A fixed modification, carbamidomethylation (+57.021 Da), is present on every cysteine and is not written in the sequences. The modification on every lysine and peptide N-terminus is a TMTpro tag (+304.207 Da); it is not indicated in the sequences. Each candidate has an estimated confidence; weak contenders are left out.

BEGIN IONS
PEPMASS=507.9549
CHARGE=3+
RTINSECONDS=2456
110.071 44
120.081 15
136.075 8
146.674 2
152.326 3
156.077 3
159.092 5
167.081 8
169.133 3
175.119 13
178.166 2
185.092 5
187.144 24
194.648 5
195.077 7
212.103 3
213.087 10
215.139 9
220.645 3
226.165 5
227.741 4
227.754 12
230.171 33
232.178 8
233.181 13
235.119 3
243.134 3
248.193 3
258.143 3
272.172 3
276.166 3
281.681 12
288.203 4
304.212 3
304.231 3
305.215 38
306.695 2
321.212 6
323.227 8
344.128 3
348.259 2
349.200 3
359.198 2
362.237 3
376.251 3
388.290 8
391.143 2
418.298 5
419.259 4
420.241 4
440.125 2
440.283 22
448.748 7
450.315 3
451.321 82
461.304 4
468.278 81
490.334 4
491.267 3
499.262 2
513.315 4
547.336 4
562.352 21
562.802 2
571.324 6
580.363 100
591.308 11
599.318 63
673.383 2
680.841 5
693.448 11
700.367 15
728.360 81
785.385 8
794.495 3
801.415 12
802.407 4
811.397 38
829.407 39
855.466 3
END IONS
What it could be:
1) YMETIEK (prob. 98%)
Molecular formula: C56[13C]14H114N10[15N]4O20S; Monoisotopic mass: 1520.8406 Da; Residues whose order the peaks leave open: none
Explained peaks: 136.075 immonium Y, 187.144 int. TI-CO, 215.139 int. TI, 226.165 y_1^2, 243.134 int. IE, 281.681 y_2-H2O^2, 305.215 intact tag, 440.283 a_1, 451.321 y_1, 468.278 b_1, 562.352 y_2-H2O, 571.324 a_2, 580.363 y_2, 599.318 b_2, 693.448 y_3, 700.367 a_3, 728.360 b_3, 794.495 y_4, 801.415 a_4, 811.397 b_4-H2O, 829.407 b_4

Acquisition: Biological source: Homo sapiens. Sample details: material: cells. The protease used was trypsin. Precursors were fragmented using HCD.